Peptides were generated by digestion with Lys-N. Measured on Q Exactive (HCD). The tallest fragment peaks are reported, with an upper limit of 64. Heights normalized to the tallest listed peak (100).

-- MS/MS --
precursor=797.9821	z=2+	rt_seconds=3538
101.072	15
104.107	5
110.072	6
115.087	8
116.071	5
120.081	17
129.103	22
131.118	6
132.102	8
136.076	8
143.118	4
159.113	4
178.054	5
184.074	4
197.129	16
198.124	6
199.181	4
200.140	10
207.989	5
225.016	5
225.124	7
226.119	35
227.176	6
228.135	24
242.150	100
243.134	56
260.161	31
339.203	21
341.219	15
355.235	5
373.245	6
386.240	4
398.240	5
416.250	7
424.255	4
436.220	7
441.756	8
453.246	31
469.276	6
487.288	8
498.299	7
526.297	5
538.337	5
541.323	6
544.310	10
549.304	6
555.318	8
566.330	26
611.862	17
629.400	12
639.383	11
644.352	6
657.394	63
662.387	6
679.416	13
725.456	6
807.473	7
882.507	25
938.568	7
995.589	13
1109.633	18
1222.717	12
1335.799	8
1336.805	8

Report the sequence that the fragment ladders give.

The precursor at m/z 797.9821 with charge 2+ has a neutral mass of 1593.950 Da.

The y series is read from the C-terminus and starts from water plus a proton (19.018):
y1 132.102: +113.084 = L/I
y2 260.161: +128.059 = Q
y3 373.245: +113.084 = L/I
y? 938.568: +565.323 = an open gap
Delta mass, final y ion to intact peptide (MH+): 656.39 = an open gap

b ladder from the N-terminus, baseline proton = 1.007:
b? 416.250: +415.243 = an open gap
b? 487.288: +71.038 = A
b? 544.310: +57.022 = G
b? 657.394: +113.084 = L/I
b? 882.507: +225.113 = a gap, perhaps P + Q
b? 995.589: +113.082 = L/I
b? 1109.633: +114.044 = N
b? 1222.717: +113.084 = L/I
b? 1335.799: +113.082 = L/I
From the final b ion to the full peptide (MH+, water subtracted): 241.15 = a gap, perhaps L/I + Q

Putting the steps together: {415.243}AGL{225.113}LNLLQL. This is not a full sequence. Mass does not tell L from I, so L stands for either.

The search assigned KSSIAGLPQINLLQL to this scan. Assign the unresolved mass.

415.243 Da is KSSI, whose residues add up to 415.243.
225.113 Da is PQ, whose residues add up to 225.111.
Peptide mass: 1593.945 Da (calculated).

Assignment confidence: high, 99%
Fragment matches:
imm Q 101.072
y1 132.102
b2-18 198.124
int. LL-28 199.181
int. IN-28 200.140
int. PQ 226.119
int. LL 227.176
int. IN 228.135
y2-18 242.150
y2-17 243.134
y2 260.161
int. LPQ 339.203
int. INL 341.219
y3-18 355.235
y3 373.245
b4-18 398.240
b4 416.250
b9^2 441.756
int. PQIN 453.246
b5-18 469.276
b5 487.288
b10^2 498.299
b6-18 526.297
b6 544.310
b11^2 555.318
int. PQINL 566.330
b12^2 611.862
a7 629.400
b7-18 639.383
b7 657.394
int. PQINLL 679.416
b9 882.507
y8 938.568
b10 995.589
b11 1109.633
b12 1222.717
b13 1335.799
b13 iso1 1336.805